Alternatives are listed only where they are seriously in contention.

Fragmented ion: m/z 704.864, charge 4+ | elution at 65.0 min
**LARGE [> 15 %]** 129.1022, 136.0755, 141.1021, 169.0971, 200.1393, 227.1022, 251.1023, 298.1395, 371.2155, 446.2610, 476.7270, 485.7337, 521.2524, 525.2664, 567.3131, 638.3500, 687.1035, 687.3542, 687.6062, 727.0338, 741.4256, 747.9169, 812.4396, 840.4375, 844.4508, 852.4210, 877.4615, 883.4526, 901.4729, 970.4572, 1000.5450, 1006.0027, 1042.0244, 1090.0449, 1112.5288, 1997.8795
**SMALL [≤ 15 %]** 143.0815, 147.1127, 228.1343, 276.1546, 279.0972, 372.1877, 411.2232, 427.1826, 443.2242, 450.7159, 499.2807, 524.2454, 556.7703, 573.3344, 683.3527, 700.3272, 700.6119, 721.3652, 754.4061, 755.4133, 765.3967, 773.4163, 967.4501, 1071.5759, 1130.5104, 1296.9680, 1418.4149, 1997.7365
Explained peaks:
y1 +K	147.1127
y7	573.3344
y9 +PA	741.4256
y9++	371.2155
y16++	747.9169
y17++ +E	812.4396
y20++ +EEE	1006.0027
y22++ +PA	1090.0449
y22+++	727.0338
y25+++ +LNI	840.4375
y26+++ +E	883.4526
y27++++ +P	687.1035
b2 +AP	169.0971
b3 +E	298.1395
b4 +L	411.2232
b5 +N	525.2664
b6 +I	638.3500
y1-H2O	129.1022
y2-H2O	200.1393
a2	141.1021
precursor-NH3++++	700.6119
internal AA	143.0815
internal PE	227.1022
internal LN	228.1343
internal PAEE	427.1826
internal PELNI	567.3131
y27++++ iso1	687.3542
y27++++ iso2	687.6062
Proposed peptide: APELNIPAEEEEPAKEEAKPAAAAAAAK, probability 90%
Mods: none; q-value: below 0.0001

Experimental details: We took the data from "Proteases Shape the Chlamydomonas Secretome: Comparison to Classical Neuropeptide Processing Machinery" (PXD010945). Origin (species): Chlamydomonas reinhardtii. Conditions of this sample: material: soluble secretome of mating gametes; extract: SDS-PAGE gel slice, tryptic digest. Protease for the digest: trypsin. Acquisition instrument: Orbitrap Fusion.